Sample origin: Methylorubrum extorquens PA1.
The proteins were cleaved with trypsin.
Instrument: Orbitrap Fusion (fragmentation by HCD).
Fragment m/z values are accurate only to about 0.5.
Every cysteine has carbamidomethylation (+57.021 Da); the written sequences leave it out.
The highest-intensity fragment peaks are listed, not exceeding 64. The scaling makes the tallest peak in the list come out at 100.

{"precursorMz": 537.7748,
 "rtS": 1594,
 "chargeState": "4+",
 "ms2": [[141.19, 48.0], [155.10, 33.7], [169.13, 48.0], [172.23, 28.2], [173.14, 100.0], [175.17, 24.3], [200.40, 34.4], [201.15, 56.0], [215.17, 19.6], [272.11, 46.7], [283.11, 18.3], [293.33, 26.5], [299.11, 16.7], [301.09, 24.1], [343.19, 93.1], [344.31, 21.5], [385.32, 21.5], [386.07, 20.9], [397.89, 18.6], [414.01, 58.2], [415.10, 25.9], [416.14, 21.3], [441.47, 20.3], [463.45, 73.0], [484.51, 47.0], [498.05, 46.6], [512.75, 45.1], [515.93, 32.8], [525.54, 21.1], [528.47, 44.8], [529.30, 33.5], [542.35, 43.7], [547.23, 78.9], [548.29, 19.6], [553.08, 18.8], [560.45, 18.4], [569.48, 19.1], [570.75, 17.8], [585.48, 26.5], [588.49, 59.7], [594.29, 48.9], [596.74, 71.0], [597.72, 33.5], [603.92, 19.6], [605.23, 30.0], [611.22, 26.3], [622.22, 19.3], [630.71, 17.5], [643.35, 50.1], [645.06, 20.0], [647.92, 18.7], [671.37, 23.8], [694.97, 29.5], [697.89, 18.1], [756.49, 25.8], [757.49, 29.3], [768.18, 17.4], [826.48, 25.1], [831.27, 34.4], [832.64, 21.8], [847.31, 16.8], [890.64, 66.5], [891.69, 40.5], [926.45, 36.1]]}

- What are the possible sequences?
  AEPAPAMHHHDVVLTQAPAR
Confidence in the match: high, 99%

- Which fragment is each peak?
  173.14 -> a2, 343.19 -> y3, 890.64 -> y16++, 201.15 -> b2, 643.35 -> y6, 594.29 -> y16+++, 542.35 -> y5, 926.45 -> y17++, 172.23 -> y3++, 756.49 -> y7, 175.17 -> y1, 603.92 -> y11++

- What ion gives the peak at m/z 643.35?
  For m/z 643.35, the assignment is y6: the last 6 residues (TQAPAR), charge 1+.

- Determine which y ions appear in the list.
  y1, y3, y5, y6, y7, y11, y16 and y17.

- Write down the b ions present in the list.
  b2.